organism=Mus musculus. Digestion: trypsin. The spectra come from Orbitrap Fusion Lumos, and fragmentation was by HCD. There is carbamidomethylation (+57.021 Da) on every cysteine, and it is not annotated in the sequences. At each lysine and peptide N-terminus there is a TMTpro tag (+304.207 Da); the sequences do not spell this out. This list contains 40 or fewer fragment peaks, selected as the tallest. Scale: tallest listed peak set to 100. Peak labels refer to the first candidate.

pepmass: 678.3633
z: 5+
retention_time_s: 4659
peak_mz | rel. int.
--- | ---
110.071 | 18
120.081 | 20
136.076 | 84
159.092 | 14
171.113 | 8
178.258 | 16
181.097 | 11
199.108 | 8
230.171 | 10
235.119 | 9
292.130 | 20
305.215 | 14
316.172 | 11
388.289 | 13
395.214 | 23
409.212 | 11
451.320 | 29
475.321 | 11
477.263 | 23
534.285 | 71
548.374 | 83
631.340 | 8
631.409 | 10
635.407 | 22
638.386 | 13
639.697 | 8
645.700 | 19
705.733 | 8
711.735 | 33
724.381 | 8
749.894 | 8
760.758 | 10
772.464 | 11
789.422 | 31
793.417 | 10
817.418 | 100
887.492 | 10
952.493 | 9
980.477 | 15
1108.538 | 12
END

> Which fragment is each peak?
451.320 y1 +K; 548.374 y2 +P; 635.407 y3 +S; 772.464 y4 +H; 887.492 y5 +D; 645.700 y11³⁺; 711.735 y13³⁺ +PT; 760.758 y14³⁺ +F; 477.263 b2 +GD; 534.285 b3 +G; 631.340 b4 +P; 817.418 b5 +W; 980.477 b6 +Y; 1108.538 b7 +Q; 789.422 a5; 952.493 a6; 171.113 internal PT-CO; 181.097 internal PT-H2O; 199.108 internal PT; 292.130 internal YQ; 110.071 H immonium; 120.081 F immonium; 136.076 Y immonium; 159.092 W immonium; 305.215 cleaved tag

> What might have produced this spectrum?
{"GDGPWYQFPTPEKEFIDHSPK": "almost certain"}

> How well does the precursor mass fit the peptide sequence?
Calc. m/z 678.3624, error +1.3 ppm.

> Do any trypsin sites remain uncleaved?
1, located after K13.

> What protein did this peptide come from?
NADH dehydrogenase [ubiquinone] 1 beta subcomplex subunit 5, mitochondrial (Ndufb5, Q9CQH3), residues 164 to 184.

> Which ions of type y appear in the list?
y1, y2, y3, y4, y5, y11, y13 and y14.